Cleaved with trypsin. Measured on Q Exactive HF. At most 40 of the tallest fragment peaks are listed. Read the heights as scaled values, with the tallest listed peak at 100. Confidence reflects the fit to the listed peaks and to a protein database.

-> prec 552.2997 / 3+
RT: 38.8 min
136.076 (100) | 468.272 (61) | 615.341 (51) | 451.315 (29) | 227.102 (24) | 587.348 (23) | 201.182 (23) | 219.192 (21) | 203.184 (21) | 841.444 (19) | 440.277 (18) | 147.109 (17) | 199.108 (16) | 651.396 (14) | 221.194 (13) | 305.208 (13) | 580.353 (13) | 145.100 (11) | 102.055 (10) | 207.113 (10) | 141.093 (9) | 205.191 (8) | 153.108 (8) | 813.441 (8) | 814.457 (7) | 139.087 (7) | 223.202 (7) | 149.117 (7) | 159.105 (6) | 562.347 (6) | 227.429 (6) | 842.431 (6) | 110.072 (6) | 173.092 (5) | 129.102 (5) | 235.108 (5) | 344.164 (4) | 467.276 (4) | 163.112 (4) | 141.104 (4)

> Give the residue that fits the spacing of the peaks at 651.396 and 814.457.
That is a gap of 163.061, so it matches tyrosine (Y) (residue mass 163.063).

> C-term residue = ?
Lysine, written K.

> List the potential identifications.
{"(itraq8)-YFPEYAEK(itraq8)": 0.99}

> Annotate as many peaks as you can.
451.315 = y1; 580.353 = y2; 651.396 = y3; 814.457 = y4; 468.272 = b1; 615.341 = b2; 841.444 = b4; 562.347 = y2-H2O; 440.277 = a1; 587.348 = a2; 813.441 = a4; 199.108 = internal PE-CO; 207.113 = internal YA-CO; 227.102 = internal PE; 235.108 = internal YA; 102.055 = E immonium; 136.076 = Y immonium